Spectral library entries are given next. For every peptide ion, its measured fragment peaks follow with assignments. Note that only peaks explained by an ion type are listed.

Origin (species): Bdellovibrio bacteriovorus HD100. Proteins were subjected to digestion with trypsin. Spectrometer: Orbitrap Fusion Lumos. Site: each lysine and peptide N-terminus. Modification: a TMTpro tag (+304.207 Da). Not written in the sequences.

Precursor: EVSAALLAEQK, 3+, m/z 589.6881
201.087 3 internal AE
227.175 2 internal LL
281.679 4 y2-NH3++
290.193 3 y2++
305.214 4 tag ion
346.200 8 y3-NH3++
381.719 21 y4-NH3++
434.257 6 b1
438.261 8 y5-NH3++
451.320 49 y1
533.325 6 b2
561.366 4 y2-H2O
562.351 13 y2-NH3
579.378 22 y2
602.345 9 b3-H2O
620.356 8 b3
663.398 2 a4
673.383 6 b4-H2O
690.407 8 y3-H2O
691.393 43 b4
708.421 19 y3
734.432 4 a5
744.418 2 b5-H2O
762.430 100 b5
779.457 19 y4
847.518 4 a6
875.515 52 b6
892.541 4 y5
988.598 4 b7
1059.637 1 b8
P(correct): 99%